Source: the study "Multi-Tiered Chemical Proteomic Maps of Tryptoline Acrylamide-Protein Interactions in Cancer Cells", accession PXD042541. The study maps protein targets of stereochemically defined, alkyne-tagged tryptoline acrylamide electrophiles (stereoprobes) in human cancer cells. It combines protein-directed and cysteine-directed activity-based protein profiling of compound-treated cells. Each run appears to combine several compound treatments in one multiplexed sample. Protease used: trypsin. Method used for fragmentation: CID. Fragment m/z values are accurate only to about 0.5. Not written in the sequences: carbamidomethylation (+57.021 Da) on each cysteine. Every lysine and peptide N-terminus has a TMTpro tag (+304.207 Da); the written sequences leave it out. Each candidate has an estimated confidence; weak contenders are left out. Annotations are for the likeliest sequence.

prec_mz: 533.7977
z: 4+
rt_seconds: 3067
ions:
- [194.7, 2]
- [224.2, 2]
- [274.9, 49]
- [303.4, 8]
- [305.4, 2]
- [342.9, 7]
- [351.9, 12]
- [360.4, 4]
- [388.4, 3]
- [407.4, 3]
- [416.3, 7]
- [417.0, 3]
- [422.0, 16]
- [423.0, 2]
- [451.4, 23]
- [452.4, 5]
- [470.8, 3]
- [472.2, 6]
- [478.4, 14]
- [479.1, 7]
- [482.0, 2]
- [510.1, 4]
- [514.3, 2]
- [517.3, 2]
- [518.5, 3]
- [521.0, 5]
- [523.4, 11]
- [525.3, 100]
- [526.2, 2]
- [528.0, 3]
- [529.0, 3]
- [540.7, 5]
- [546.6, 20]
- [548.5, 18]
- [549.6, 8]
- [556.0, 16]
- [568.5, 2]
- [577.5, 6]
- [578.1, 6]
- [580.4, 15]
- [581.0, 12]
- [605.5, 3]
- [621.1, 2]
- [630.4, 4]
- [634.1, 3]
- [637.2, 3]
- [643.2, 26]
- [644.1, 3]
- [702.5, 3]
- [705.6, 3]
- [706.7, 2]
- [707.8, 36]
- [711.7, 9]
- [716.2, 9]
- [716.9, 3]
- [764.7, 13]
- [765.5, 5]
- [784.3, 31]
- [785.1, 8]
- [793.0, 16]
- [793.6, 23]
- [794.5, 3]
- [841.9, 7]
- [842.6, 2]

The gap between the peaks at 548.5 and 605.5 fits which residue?
The interval measures 57.0 and matches glycine (G), residue mass 57.0.

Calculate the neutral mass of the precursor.
2131.162 Da, found by subtracting 1.00728 from the m/z and multiplying the difference by 4.

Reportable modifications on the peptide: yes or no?
No, nothing to report.

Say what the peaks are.
mz,ion
451.4,y(1) +K
548.5,y(2) +P
274.9,y(2)^2+
605.5,y(3) +G
303.4,y(3)^2+
842.6,b(5)
422.0,b(5)^2+
478.4,b(6)^2+ +I
577.5,b(8)^2+ +PT
643.2,b(9)^2+ +M
707.8,b(10)^2+ +E
764.7,b(11)^2+ +N
793.0,b(12)^2+ +G
580.4,y(8)-H2O^2+
784.3,b(12)-H2O^2+ or b(12)-NH3^2+
452.4,y(1) isotope
549.6,y(2) isotope

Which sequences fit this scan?
GETIHIPTMENGPK
Match probability: 99%

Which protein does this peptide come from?
Branched-chain-amino-acid aminotransferase, cytosolic (BCAT1, P54687), residues 347 to 360.

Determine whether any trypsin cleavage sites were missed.
No missed cleavages.

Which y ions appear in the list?
y1, y2 and y3.

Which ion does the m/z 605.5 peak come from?
The ion observed at m/z 605.5 is y(3). It represents the last 3 residues (GPK), charge 1+.